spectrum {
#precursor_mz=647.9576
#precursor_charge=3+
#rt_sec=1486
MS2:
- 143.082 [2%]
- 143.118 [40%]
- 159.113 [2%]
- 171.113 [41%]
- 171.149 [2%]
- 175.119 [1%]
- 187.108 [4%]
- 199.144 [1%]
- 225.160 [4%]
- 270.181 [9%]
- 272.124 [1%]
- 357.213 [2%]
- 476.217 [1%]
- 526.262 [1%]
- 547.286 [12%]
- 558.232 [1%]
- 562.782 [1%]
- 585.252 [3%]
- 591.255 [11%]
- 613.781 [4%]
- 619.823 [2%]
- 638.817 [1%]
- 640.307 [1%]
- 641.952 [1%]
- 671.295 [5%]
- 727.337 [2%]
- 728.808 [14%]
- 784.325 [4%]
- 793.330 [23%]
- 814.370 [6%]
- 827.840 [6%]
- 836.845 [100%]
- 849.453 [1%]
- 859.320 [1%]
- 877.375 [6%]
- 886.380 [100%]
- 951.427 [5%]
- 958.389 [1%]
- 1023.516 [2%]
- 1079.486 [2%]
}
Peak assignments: 175.119: y1+, 526.262: y4+, 640.307: y5+, 727.337: y6+, 814.370: y7+, 951.427: y8+, 476.217: y8++, 1079.486: y9+, 613.781: y10++, 671.295: y11++, 728.808: y12++, 793.330: y13++, 836.845: y14++, 558.232: y14+++, 886.380: y15++, 591.255: y15+++, 171.113: b2+, 270.181: b3+, 357.213: b4+, 784.325: y13-H2O++, 827.840: y14-H2O++, 877.375: y15-H2O++, 143.118: a2+, 641.952: parent-H2O+++, 159.113: VS-CO internal, 171.149: VV-CO internal, 187.108: VS internal, 199.144: VV internal
Match: AVVSEDDFQHSSNSTYR [0.99]
Modified residues: none
Precursor error: +0.5 ppm
Intensity explained: 92%
Measured neutral mass: 1940.851 Da
Order not fixed by the main ion series: A1-V2, S14-Y16

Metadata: Recorded for this sample: run type: standard. Tandem mass spectra were obtained by HCD. Source: synthetic peptides.